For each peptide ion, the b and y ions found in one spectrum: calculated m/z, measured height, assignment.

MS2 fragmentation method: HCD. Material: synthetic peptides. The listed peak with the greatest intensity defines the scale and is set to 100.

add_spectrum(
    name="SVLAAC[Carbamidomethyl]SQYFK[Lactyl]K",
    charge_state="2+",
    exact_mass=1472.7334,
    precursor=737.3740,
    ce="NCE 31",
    mz_values=np.array([1327.635,872.451,785.419,657.361,516.745,494.297,371.229,347.229,300.192,187.108,147.113]),
    intensity_values=np.array([2,21,8,22,16,25,12,35,65,100,48]),
    annotation=["b11","y6","y5","y4","y7++","y3","b4","y2","b3","b2","y1"]
)

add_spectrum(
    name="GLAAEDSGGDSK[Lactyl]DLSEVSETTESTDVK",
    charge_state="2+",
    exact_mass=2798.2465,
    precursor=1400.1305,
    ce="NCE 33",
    mz_values=np.array([1411.643,1324.611,1195.569,1096.500,880.426,779.378,549.288,246.181,171.113]),
    intensity_values=np.array([47,31,40,100,33,34,50,27,32]),
    annotation=["y13","y12","y11","y10","y8","y7","y5","y2","b2"]
)

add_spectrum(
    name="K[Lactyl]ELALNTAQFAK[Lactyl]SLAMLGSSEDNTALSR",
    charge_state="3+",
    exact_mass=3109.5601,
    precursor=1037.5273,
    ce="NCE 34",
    mz_values=np.array([1651.796,1451.679,1380.642,1259.663,1249.602,1188.626,1136.518,1079.496,1041.557,992.464,913.499,905.432,842.462,776.390,741.414,730.393,661.363,627.371,594.817,521.282,514.287,446.272,443.250,375.235,330.166,262.151,175.119]),
    intensity_values=np.array([4,14,20,16,27,5,100,29,13,17,6,14,4,13,9,8,26,9,5,5,13,11,12,11,15,14,21]),
    annotation=["y16","y14","y13","b11","y12","b10","y11","y10","b9","y9","b8","y8","b7","y7","b6","b12++","y6","b5","b10++","b9++","b4","y4","b3","y3","b2","y2","y1"]
)

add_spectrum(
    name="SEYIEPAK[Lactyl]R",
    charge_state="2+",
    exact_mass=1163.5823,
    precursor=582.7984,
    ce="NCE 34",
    mz_values=np.array([948.515,785.452,672.367,543.325,493.229,446.272,380.145,375.235,272.166,217.082,175.119]),
    intensity_values=np.array([32,39,62,100,2,3,30,1,4,48,29]),
    annotation=["y7","y6","y5","y4","b4","y3","b3","y2","y4++","b2","y1"]
)